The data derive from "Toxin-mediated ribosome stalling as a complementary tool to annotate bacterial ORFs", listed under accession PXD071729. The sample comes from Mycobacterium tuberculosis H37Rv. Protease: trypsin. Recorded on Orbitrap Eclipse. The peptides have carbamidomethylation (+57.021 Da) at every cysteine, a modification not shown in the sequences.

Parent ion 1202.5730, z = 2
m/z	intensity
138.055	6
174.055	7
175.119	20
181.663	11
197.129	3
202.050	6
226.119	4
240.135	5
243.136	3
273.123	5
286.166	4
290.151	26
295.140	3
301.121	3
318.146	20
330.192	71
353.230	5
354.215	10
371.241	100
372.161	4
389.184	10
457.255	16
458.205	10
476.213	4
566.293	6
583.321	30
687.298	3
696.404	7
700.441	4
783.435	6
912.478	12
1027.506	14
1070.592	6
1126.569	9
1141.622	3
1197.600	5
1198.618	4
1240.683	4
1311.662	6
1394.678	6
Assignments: 175.119 y1 +R, 371.241 y3 +PV, 583.321 y5 +PD, 696.404 y6 +I, 783.435 y7 +S, 912.478 y8 +E, 1027.506 y9 +D, 1126.569 y10 +V, 1197.600 y11 +A, 1311.662 y12 +N, 318.146 b2 +W[+31.9898]V, 389.184 b3 +A, 476.213 b4 +S, 353.230 y3-H2O, 354.215 y3-NH3, 566.293 y5-NH3, 458.205 b4-H2O, 290.151 a2, 197.129 internal PV, 243.136 internal EL
Ranking:
- W[+31.9898]VASVEELM[+15.9949]NAVDESIPDPVR - 0.90
Mass error: +2.1 ppm; Matched intensity: 64%; Bonds covered: 13 of 20; Neutral mass: 2403.131 Da; Residues the ladder does not order: W1-V2, V5-M9, P17-D18, P19-V20